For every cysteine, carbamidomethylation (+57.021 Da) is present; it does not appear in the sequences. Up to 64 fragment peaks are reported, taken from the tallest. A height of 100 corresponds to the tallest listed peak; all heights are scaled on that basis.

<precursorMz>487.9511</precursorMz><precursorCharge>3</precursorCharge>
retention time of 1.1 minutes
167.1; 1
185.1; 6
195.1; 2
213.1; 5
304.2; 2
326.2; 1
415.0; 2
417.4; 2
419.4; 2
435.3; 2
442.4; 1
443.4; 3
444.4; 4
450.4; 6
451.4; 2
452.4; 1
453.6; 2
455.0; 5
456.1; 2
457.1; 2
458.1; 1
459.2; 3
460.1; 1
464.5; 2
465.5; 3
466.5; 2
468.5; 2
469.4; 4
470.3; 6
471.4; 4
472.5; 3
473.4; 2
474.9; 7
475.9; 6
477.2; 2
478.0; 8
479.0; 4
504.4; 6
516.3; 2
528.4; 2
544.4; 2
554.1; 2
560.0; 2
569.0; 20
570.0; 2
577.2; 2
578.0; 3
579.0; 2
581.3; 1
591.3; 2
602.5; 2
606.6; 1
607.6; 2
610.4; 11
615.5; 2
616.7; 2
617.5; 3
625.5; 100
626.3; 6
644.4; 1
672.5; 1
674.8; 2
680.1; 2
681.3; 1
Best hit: (+42.01)-AVLEVAGVHNVLAK
P(correct): 85%
PTMs: acetylation on the N-terminus
Chemical formula: C66H112N18O19
Precursor error: -2.5 ppm
Bond coverage: 4 of 13
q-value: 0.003
Labelled peaks:
  185.1 a2
  195.1 b2-H2O
  213.1 b2
  419.4 y8(2+)
  504.4 y10(2+)
  569.0 y11(2+)
  625.5 y12(2+)

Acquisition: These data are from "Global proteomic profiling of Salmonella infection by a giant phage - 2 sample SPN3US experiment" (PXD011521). The study profiles the proteome of Salmonella enterica serovar Typhimurium cells infected with the giant phage SPN3US. It compares them with an uninfected culture at 20 minutes post infection. Each sample's gel lane was cut into six slices that were analysed separately. Proteins were subjected to digestion with trypsin. Tandem mass spectra were obtained on LTQ Orbitrap Velos. MS2 resolution: low (0.5 m/z tolerance).